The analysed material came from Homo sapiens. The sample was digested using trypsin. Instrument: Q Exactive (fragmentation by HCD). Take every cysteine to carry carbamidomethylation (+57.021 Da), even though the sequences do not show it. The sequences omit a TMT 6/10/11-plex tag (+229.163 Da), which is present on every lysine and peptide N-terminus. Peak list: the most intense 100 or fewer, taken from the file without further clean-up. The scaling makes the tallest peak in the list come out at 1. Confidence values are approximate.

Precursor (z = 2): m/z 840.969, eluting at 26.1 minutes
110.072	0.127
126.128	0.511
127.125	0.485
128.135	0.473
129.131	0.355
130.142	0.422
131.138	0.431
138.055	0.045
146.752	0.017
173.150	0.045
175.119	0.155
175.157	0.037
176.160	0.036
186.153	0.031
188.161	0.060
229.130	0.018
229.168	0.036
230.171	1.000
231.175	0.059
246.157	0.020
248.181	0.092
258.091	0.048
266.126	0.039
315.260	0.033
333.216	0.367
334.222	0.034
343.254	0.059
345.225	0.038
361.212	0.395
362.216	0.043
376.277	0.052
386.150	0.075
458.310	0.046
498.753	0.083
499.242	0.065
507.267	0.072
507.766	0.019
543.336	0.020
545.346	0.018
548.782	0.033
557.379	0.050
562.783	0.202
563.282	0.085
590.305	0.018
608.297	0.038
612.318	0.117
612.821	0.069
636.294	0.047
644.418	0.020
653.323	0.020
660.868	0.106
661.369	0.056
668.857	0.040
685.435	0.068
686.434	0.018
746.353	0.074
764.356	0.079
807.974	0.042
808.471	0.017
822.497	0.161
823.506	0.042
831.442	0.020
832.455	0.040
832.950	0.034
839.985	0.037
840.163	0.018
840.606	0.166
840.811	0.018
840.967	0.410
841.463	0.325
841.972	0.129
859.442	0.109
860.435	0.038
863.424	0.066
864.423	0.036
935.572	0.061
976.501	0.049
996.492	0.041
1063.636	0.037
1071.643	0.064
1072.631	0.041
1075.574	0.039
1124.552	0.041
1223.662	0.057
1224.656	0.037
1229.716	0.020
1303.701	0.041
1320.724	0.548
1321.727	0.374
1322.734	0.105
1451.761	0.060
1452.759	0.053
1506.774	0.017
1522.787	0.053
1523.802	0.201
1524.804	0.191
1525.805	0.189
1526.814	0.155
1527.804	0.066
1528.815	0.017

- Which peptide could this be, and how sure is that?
  MPCQLHQVIVAR (99%)

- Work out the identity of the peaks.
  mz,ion
110.07,immonium H
126.13,reporter ion
127.13,reporter ion
128.14,reporter ion
129.13,reporter ion
130.14,reporter ion
131.14,reporter ion
175.12,y1+
229.13,y2-NH3+
230.17,intact tag
231.18,intact tag isotope
246.16,y2+
258.09,internal-PC
266.13,internal-HQ
333.22,a1+
334.22,a1+ isotope
345.23,y3+
361.21,b1+
362.22,b1+ isotope
386.15,internal-PCQ
458.31,y4+
498.75,b6++
507.27,internal-QLHQ
557.38,y5+
562.78,b7++
563.28,b7++ isotope
590.31,a3+
612.32,b8++
612.82,b8++ isotope
636.29,internal-PCQLH
660.87,y11++
661.37,y11++ isotope
668.86,b9++
685.44,y6+
686.43,y6+ isotope
746.35,b4+
764.36,internal-PCQLHQ
822.50,y7+
823.51,y7+ isotope
831.44,a5+
832.46,p-NH3++
832.95,p-NH3++ isotope
840.97,p++
841.46,p++ isotope
841.97,p++ 2nd isotope
859.44,b5+
935.57,y8+
996.49,b6+
1063.64,y9+
1124.55,b7+
1223.66,y10+
1224.66,y10+ isotope
1303.70,y11-NH3+
1320.72,y11+
1321.73,y11+ isotope
1322.73,y11+ 2nd isotope

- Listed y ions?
  y1, y2, y3, y4, y5, y6, y7, y8, y9, y10 and y11.

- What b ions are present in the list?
  b1, b4, b5, b6, b7, b8 and b9.

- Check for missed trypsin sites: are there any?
  No.